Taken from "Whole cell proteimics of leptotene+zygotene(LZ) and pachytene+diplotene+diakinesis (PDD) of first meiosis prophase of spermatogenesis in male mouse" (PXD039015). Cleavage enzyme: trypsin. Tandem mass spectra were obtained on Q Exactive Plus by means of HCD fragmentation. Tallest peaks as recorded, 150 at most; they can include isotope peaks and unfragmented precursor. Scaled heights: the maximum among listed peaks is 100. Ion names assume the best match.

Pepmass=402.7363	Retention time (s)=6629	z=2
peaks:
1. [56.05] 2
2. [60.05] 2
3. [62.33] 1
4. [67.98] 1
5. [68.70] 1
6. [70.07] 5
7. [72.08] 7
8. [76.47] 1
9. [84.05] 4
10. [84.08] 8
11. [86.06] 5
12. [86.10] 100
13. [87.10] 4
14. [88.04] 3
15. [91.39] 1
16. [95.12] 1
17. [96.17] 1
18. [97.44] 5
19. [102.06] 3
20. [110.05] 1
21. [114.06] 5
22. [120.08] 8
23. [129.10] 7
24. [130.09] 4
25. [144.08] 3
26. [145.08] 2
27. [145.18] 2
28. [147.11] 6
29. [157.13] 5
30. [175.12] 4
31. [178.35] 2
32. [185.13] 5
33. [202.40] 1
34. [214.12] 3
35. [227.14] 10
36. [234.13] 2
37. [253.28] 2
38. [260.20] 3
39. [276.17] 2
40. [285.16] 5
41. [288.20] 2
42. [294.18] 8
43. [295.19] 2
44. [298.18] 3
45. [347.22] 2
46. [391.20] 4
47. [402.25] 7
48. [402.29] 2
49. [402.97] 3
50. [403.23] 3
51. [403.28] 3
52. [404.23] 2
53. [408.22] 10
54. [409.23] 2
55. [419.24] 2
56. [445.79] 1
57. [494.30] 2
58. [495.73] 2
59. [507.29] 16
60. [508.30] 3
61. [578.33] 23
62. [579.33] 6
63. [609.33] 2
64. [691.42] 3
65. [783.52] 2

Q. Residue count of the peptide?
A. Length: 7 residues.

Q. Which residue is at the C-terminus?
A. Lysine, i.e. K.

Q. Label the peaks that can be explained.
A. 72.08 (imm(V)); 84.08 (imm(K-NH3)); 86.06 (a1); 86.10 (imm(L/I)); 87.10 (imm(L/I) 13C); 114.06 (b1); 120.08 (imm(F)); 129.10 (y1-H2O); 130.09 (y1-NH3); 147.11 (y1); 157.13 (LA-CO internal); 185.13 (LA internal); 214.12 (VN internal); 227.14 (b2); 276.17 (y2-H2O); 285.16 (AVN internal); 294.18 (y2); 295.19 (y2 13C); 298.18 (b3); 391.20 (y3-NH3); 408.22 (y3); 409.23 (y3 13C); 507.29 (y4); 508.30 (y4 13C); 578.33 (y5); 579.33 (y5 13C); 691.42 (y6)

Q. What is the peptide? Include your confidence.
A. (+42.01)-ALAVNFK, probability 0.99